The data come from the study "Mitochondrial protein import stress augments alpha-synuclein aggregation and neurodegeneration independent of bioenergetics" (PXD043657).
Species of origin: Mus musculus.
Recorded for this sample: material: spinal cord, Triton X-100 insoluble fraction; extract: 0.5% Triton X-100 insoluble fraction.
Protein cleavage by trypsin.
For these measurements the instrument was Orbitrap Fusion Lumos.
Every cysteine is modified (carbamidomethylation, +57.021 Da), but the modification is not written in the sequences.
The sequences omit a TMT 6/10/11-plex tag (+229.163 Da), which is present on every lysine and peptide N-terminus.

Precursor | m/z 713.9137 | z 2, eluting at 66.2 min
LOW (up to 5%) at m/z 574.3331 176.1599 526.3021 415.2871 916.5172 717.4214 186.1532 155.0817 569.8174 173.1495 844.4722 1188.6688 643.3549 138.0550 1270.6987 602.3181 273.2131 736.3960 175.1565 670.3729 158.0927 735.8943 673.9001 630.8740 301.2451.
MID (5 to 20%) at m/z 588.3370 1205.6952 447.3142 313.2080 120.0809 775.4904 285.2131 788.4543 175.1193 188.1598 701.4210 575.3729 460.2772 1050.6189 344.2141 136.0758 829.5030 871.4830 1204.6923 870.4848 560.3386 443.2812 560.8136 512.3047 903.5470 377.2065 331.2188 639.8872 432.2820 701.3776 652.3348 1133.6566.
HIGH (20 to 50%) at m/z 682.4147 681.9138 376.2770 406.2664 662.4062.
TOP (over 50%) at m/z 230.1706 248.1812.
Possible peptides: {"M[+15.9949]FQLSQAK": "99%"}
Modified residues: oxidation on M1
Elemental formula: C58[13C]8H109N13[15N]2O17S
Error: +5.1 ppm
Matched intensity: 49%
Bond coverage: 7 of 7
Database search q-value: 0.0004
Precursor neutral mass: 1425.813 Da
Residues the ladder does not order: none
Identified fragments: 376.2770 [y1], 447.3142 [y2], 575.3729 [y3], 662.4062 [y4], 775.4904 [y5], 903.5470 [y6], 1050.6189 [y7], 377.2065 [b1], 652.3348 [b3], 460.2772 [b2-64], 588.3370 [b3-64], 701.4210 [b4-64], 788.4543 [b5-64], 916.5172 [b6-64], 681.9138 [parent-64^2+], 120.0809 [immonium F], 230.1706 [whole tag], 682.4147 [parent-64^2+ iso1]